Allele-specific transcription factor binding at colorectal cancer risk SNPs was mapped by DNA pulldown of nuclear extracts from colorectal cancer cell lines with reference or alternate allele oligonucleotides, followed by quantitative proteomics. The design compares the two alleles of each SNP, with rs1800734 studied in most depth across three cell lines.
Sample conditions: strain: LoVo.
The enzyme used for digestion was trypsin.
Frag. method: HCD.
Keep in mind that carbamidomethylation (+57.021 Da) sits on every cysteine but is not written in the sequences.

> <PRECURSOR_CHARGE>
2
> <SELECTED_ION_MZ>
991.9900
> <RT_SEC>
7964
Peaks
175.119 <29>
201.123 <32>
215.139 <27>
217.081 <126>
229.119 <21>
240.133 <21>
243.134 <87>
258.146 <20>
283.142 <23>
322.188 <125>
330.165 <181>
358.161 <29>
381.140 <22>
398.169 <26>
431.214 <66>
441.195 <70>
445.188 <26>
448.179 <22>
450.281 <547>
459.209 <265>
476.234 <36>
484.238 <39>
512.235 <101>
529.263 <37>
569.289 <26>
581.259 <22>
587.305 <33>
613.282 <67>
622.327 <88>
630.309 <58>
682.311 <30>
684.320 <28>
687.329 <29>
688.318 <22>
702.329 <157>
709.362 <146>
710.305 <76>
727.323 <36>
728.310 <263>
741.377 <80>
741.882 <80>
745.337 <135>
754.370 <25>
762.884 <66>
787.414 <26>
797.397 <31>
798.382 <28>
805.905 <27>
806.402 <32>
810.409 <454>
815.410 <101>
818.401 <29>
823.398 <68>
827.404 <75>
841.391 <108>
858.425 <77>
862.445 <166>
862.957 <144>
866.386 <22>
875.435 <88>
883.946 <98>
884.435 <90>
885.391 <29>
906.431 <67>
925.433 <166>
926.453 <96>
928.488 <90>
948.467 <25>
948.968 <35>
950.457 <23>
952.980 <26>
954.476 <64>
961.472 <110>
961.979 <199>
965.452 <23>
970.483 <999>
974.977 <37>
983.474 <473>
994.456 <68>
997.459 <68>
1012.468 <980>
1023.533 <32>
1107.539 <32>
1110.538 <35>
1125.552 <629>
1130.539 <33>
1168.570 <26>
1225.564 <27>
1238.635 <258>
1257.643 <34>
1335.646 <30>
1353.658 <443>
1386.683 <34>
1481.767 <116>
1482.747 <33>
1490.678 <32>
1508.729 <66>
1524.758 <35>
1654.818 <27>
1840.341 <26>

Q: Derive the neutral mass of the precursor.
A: The m/z less the proton mass (1.00728), all multiplied by 2, is 1981.965 Da.

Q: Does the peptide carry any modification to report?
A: Yes, it bears carbamylation on K5.

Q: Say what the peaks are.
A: 450.281 (y3), 622.327 (y5), 709.362 (y6), 810.409 (y7), 925.433 (y8), 1012.468 (y9), 1125.552 (y10), 1238.635 (y11), 1353.658 (y12), 1524.758 (y13), 762.884 (y13++), 827.404 (y14++), 883.946 (y15++), 217.081 (b2), 330.165 (b3), 459.209 (b4), 630.309 (b5), 745.337 (b6), 858.425 (b7), 994.456 (y9-H2O), 1107.539 (y10-H2O), 1335.646 (y12-H2O), 754.370 (y13-NH3++), 818.401 (y14-H2O++), 875.435 (y15-NH3++), 441.195 (b4-H2O), 613.282 (b5-NH3), 727.323 (b6-H2O), 728.310 (b6-NH3), 841.391 (b7-NH3), 954.476 (b8-NH3), 431.214 (a4), 983.474 (parent-NH3++), 201.123 (int IS), 215.139 (int LE-CO), 229.119 (int DL), 243.134 (int LE), 358.161 (int DLE), 529.263 (int DLEK(carb))

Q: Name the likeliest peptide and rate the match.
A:
1) TDLEK(carb)DIISDTSGDFRK (confident, 99%)